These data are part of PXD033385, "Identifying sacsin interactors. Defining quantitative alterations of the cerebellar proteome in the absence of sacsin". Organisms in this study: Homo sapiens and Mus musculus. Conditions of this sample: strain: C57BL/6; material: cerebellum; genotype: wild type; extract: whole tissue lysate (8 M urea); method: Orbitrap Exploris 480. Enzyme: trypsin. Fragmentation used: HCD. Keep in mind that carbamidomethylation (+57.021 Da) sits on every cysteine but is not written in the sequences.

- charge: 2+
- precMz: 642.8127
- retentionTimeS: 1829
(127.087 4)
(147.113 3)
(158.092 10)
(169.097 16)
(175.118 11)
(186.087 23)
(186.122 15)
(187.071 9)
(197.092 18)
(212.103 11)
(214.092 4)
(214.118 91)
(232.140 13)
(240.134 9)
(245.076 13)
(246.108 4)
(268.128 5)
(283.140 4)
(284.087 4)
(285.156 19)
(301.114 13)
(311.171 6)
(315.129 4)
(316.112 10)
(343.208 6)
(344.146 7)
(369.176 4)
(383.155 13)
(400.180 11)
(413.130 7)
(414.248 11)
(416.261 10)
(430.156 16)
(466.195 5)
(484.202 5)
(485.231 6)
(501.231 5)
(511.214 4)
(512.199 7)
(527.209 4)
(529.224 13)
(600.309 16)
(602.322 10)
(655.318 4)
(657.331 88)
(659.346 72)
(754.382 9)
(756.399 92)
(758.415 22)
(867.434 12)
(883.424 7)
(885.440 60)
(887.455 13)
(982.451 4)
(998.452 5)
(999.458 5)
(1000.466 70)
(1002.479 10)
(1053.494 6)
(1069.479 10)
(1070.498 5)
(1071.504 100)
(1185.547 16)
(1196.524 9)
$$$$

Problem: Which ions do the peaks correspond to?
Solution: 175.118 y1 | 232.140 y2 | 416.261 y4 | 602.322 y6 | 659.346 y7 | 758.415 y8 | 887.455 y9 | 1002.479 y10 | 1071.504 y11 | 1185.547 y12 | 214.118 b2 | 283.140 b3 | 527.209 b5 | 158.092 y1-17 | 197.092 b2-17 | 186.122 a2 | 315.129 int GGEA | 344.146 int DEV

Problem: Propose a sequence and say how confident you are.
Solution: VNS[Dehydrated]DEVGGEALGR
Estimated probability: 0.85

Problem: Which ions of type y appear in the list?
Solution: y1, y2, y4, y6, y7, y8, y9, y10, y11 and y12.

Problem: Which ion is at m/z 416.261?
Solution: m/z 416.261 is assigned as y4, that is, the last 4 residues (ALGR), charge 1+.

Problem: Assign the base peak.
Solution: m/z 1071.504 = y11; the last 11 residues (SDEVGGEALGR), charge 1+.